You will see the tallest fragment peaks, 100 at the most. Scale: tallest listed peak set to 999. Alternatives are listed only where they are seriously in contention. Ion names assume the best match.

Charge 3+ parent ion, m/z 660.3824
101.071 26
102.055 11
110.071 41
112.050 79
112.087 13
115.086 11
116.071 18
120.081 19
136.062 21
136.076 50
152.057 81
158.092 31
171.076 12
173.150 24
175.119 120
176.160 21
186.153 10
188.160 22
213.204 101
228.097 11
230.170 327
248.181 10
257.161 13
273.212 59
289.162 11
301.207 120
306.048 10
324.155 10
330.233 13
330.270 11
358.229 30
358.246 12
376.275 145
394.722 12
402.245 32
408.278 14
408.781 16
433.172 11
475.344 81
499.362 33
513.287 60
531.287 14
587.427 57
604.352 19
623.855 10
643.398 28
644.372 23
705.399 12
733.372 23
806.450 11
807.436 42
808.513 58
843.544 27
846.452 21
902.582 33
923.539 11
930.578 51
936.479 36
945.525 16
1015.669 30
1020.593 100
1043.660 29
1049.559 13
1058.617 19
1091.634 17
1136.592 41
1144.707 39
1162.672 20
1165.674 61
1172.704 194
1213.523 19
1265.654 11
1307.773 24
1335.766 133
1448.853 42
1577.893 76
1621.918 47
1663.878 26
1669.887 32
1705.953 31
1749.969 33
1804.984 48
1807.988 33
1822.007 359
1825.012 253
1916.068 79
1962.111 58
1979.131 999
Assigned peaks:
| m/z | ion |
|---|---|
| 101.071 | Q immonium |
| 102.055 | E immonium |
| 112.087 | R-17 immonium |
| 136.076 | Y immonium |
| 158.092 | y1-17 |
| 175.119 | y1 |
| 230.170 | tag ion |
| 257.161 | y2-17 |
| 330.233 | a1 |
| 358.229 | b1 |
| 358.246 | b2^2 |
| 402.245 | y3 |
| 531.287 | y4 |
| 644.372 | y5 |
| 807.436 | y6 |
| 843.544 | b3 |
| 902.582 | a4 |
| 930.578 | b4 |
| 936.479 | y7 |
| 1015.669 | a5 |
| 1043.660 | b5 |
| 1049.559 | y8 |
| 1136.592 | y9 |
| 1144.707 | a6 |
| 1172.704 | b6 |
| 1307.773 | a7 |
| 1335.766 | b7 |
| 1448.853 | b8 |
| 1577.893 | b9 |
| 1621.918 | y11 |
| 1705.953 | b10 |
| 1979.131 | parent |
Plausible peptides:
- [TMT6plex]-QK[TMT6plex]QSLEYLEQVR (firm, 99%)
Modifications: a TMT 6/10/11-plex tag on the N-terminus and a TMT 6/10/11-plex tag on K2; Calculated monoisotopic mass: 1978.1253 Da; Precursor mass error: +0.0 ppm; Matched intensity: 51%; Backbone bonds with an ion: 11 of 11; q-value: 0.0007; From protein: GTP-binding protein 4 (GTPBP4, Q9BZE4); Location: 144-155

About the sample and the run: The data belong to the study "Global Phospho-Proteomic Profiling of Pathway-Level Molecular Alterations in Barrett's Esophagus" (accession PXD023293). Source species: Homo sapiens. Experimental condition: material: esophageal biopsy; multiplexed: Barrett's esophagus, paired adjacent normal and non-Barrett's control biopsies. The protease here was trypsin. What were the spectra measured on? Q Exactive HF-X. The software merged each recognised isotope cluster into one peak at charge 1.